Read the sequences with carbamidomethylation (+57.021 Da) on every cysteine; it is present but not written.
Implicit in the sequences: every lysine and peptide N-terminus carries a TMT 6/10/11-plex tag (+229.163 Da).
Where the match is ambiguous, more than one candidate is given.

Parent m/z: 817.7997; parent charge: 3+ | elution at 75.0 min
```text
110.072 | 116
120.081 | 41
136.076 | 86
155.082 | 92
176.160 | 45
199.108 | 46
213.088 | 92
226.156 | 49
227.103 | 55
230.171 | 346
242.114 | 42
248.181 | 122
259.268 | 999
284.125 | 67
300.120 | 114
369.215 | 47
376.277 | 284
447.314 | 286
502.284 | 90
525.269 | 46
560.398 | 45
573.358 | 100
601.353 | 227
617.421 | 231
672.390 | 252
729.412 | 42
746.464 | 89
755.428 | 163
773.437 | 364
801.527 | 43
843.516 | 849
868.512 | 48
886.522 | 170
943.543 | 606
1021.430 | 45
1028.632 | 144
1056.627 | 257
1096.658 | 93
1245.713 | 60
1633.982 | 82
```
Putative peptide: AGSGVATLGLPDSPGVPEGIAK
Certainty: confident
Elemental formula: C103[13C]8H185N25[15N]2O34; Precursor error: -0.6 ppm; From protein: Glutamate-1-semialdehyde 2,1-aminomutase (hemL, P30949); Protein positions: 156-177; Observed mass: 2450.377 Da
Ion assignments: y6 = 843.516, b9 = 943.543, b7 = 773.437, tag ion = 230.171, y2 = 447.314, y1 = 376.277, b10 = 1056.627, b6 = 672.390, y4 = 617.421, b5 = 601.353, b8 = 886.522, b7-H2O = 755.428, a10 = 1028.632, internal PDS = 300.120, a5 = 573.358, y9 = 1096.658, internal PG = 155.082, internal PD = 213.088, b4 = 502.284, y5 = 746.464, internal PEG = 284.125, internal PE = 227.103, b8-H2O = 868.512, internal PE-CO = 199.108, y3 = 560.398, internal SPG = 242.114

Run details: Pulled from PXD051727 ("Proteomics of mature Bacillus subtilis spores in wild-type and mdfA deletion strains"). Organism of origin: Bacillus subtilis PY79. Sample conditions: strain: PY79; material: mature spores; extract: high pH reversed-phase peptide fraction; fraction: 4. Digestion enzyme: trypsin. The instrument was Orbitrap Fusion.